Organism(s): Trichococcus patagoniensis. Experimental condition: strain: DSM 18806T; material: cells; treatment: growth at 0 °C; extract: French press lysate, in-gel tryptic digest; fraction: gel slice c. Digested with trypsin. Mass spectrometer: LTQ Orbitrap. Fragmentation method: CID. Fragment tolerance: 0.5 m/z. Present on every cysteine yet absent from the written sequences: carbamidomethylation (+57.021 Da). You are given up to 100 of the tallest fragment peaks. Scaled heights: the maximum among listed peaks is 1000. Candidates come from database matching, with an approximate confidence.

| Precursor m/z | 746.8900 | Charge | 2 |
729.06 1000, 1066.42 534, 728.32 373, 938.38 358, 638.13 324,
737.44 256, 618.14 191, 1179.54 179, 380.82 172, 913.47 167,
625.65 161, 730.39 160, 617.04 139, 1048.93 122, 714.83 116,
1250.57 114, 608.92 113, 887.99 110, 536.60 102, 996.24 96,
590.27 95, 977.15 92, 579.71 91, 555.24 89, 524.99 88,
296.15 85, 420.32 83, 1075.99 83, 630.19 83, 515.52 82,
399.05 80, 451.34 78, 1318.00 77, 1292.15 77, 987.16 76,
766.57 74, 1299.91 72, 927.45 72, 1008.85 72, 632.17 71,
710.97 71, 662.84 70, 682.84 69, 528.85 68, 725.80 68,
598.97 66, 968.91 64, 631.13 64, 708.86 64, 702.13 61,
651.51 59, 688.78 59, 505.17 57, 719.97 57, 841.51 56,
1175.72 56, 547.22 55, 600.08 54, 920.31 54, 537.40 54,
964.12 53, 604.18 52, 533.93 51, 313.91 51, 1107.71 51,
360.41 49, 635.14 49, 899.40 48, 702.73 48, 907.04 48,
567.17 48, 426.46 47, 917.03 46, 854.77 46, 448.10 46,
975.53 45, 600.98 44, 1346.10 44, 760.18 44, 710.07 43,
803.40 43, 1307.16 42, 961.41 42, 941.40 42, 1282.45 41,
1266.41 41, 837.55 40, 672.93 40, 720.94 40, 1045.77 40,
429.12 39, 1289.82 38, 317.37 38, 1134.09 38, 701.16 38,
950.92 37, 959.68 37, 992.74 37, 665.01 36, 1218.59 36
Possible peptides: {"ELAIQTQEELYR": "confident, 99%"}
Modifications: none
Calculated monoisotopic mass: 1491.7569 Da
Precursor error: +5.7 ppm
Intensity explained: 20%
Bond coverage: 6 of 11
Species: Trichococcus patagoniensis
Measured neutral mass: 1491.765 Da
Stretches of unproven order: E1-L2, T6-E8, L10-R12
What each peak is: 1066.42 -> y8 | 938.38 -> y7 | 1179.54 -> y9 | 913.47 -> b8 | 625.65 -> y10^2 | 1250.57 -> y10 | 590.27 -> y9^2 | 555.24 -> b5 | 296.15 -> b3-18 | 451.34 -> y3 | 920.31 -> y7-18